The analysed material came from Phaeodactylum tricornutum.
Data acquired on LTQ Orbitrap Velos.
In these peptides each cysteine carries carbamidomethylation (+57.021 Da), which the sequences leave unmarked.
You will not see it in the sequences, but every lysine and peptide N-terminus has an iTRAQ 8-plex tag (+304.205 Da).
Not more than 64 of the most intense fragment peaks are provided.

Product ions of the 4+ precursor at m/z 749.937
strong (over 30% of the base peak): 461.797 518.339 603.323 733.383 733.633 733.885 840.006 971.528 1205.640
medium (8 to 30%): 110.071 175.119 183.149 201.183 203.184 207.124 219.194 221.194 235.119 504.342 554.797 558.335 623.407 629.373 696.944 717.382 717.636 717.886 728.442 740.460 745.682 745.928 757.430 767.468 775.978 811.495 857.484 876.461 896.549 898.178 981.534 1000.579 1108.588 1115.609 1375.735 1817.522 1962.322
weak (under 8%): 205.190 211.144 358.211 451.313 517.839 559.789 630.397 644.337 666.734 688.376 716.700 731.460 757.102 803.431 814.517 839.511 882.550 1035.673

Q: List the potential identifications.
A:
* GQKIPIFSAAGLPHNEVAAQIAR (high)

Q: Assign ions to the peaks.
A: {"imm(H)": 110.071, "y1": 175.119, "int IP-CO": 183.149, "int PH-CO": 207.124, "int IP": 211.144, "int PH": 235.119, "int PIF": 358.211, "b3++": 461.797, "b4++": 518.339, "y10++": 554.797, "y5": 558.335, "y11++": 603.323, "b6++": 623.407, "y6": 629.373, "y13++": 688.376, "b7++": 696.944, "y7": 728.442, "b8-H2O++": 731.460, "b8++": 740.460, "parent-NH3++++": 745.682, "parent-NH3++++ M+1": 745.928, "b16+++": 757.102, "b16+++ M+1": 757.430, "b9-NH3++": 767.468, "b9++": 775.978, "b10++": 811.495, "b11++": 840.006, "y8": 857.484, "y17++": 876.461, "b12++": 896.549, "y9": 971.528, "y19++": 981.534, "b4": 1035.673, "y10": 1108.588, "y11": 1205.640, "y13": 1375.735}